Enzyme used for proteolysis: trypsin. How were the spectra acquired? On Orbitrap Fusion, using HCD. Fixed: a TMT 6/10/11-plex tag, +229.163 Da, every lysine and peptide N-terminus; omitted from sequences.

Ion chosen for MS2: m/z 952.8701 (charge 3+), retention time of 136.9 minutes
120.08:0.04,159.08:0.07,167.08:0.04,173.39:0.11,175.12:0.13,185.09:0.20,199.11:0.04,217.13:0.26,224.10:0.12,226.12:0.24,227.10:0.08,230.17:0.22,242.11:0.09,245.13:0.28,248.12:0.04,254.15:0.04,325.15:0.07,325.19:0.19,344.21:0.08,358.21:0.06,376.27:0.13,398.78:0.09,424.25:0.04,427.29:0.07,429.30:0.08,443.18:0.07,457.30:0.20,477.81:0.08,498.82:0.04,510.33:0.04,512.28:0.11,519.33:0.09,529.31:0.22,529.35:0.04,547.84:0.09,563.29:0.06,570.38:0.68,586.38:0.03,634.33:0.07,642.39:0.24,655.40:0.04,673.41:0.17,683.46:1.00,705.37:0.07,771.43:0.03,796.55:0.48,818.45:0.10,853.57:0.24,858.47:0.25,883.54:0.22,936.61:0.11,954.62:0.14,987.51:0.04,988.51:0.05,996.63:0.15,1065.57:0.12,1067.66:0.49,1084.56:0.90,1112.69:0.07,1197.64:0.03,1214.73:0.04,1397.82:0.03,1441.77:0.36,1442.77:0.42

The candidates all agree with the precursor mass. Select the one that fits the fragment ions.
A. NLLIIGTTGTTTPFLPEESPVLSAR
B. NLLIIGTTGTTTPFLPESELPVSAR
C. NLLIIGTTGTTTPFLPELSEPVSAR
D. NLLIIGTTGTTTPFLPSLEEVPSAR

NLLIIGTTGTTTPFLPESELPVSAR, choice B. Matched b and y ions: 15 for A, 17 for B, 15 for C and 14 for D.

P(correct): 99%
Annotated peaks:
y_1	175.12
y_5	529.31
y_6	642.39
y_7	771.43
y_8	858.47
y_9	987.51
y_10	1084.56
y_11	1197.64
y_13	1441.77
b_1	344.21
b_2	457.30
b_3	570.38
b_4	683.46
b_5	796.55
b_6	853.57
b_7	954.62
b_9	1112.69
y_5-NH3	512.28
b_7-H2O	936.61
b_12-H2O	1397.82
a_2	429.30
GT internal	159.08
TP internal	199.11
PF-CO internal	217.13
PE internal	227.10
PF internal	245.13
PFL internal	358.21
PESE internal	443.18
immonium F	120.08
intact tag	230.17
y_13 isotope	1442.77